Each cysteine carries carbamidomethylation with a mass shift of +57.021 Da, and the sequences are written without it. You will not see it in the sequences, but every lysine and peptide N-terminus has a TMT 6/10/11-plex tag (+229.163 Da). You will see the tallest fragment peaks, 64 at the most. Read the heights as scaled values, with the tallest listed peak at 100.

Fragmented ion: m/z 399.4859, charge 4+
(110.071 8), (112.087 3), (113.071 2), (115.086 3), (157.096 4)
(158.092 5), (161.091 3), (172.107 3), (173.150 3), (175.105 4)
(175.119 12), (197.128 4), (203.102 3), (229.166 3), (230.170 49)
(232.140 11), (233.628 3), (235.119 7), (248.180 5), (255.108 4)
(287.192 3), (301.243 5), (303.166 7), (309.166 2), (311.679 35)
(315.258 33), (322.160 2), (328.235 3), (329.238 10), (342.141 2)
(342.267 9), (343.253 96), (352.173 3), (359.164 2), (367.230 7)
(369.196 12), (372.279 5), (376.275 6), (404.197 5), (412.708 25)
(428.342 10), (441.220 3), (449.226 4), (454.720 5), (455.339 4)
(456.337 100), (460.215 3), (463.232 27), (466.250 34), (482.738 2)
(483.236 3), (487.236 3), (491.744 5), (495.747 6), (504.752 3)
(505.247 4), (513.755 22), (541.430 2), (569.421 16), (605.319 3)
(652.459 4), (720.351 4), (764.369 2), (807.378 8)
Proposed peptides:
* ILITTSDRPHGR	secure, 99%
PTMs: only the fixed ones; Chemical formula: C66[13C]4H120N21[15N]O20; Explained intensity: 83%; Measured neutral mass: 1593.914 Da
Fragment annotation: imm H = 110.07, imm R-NH3 = 112.09, y1-NH3+ = 158.09, internal TT-CO = 175.11, y1+ = 175.12, internal TT = 203.10, tag ion = 230.17, y2+ = 232.14, y4++ = 233.63, internal PH = 235.12, y5-NH3++ = 303.17, y5++ = 311.68, a1+ = 315.26, b1+ = 343.25, y3-NH3+ = 352.17, internal SDR = 359.16, y3+ = 369.20, y7-NH3++ = 404.20, y7++ = 412.71, a2+ = 428.34, y4-NH3+ = 449.23, y8-NH3++ = 454.72, b2+ = 456.34, internal TSDR = 460.22, y8++ = 463.23, y4+ = 466.25, y9-H2O++ = 504.75, y9-NH3++ = 505.25, y9++ = 513.76, a3+ = 541.43, b3+ = 569.42, y5-NH3+ = 605.32, b4-H2O+ = 652.46, y6-NH3+ = 720.35, y7-NH3+ = 807.38

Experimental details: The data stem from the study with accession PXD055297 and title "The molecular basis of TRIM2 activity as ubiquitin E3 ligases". The study's record names Homo sapiens and Mus musculus. Peptides were generated by digestion with trypsin. Fragmentation technique: HCD.